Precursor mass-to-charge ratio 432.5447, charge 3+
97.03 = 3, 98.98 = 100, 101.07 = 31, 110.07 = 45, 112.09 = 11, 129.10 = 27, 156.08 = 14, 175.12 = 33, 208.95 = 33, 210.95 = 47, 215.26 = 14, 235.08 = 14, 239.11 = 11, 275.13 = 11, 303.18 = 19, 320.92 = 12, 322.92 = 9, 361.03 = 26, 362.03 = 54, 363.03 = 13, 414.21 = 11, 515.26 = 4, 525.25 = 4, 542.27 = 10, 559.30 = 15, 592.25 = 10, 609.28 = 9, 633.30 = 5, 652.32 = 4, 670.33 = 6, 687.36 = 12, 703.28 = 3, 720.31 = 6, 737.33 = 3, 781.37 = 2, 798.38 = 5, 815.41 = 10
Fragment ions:
- 175.12: y1+ +R
- 303.18: y2+ +Q
- 559.30: y4+ +QQ
- 687.36: y5+ +Q
- 815.41: y6+ +Q
- 609.28: b5+
- 737.33: b6+ +Q
- 414.21: y3-NH3+
- 542.27: y4-NH3+
- 670.33: y5-NH3+
- 798.38: y6-NH3+
- 592.25: b5-NH3+
- 720.31: b6-NH3+
- 101.07: a1+
- 110.07: imm H
- 112.09: imm R-NH3
Assignment: QNTHQQQQQR (prob. 0.99)
Modifications: none
Chemical formula: C50H82N22O19
Theoretical neutral mass: 1294.6127 Da
Bond coverage: 5 of 9
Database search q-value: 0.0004
Protein's organism: Mus musculus
Residues whose order the peaks leave open: Q1-H4

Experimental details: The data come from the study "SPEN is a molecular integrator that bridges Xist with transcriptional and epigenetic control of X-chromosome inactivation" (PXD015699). The sample originates from Mus musculus. Recorded for this sample: material: nuclear extract; extract: GFP-trap immunoprecipitate. The digestion used trypsin. MS/MS on Q Exactive HF-X, fragmentation by HCD.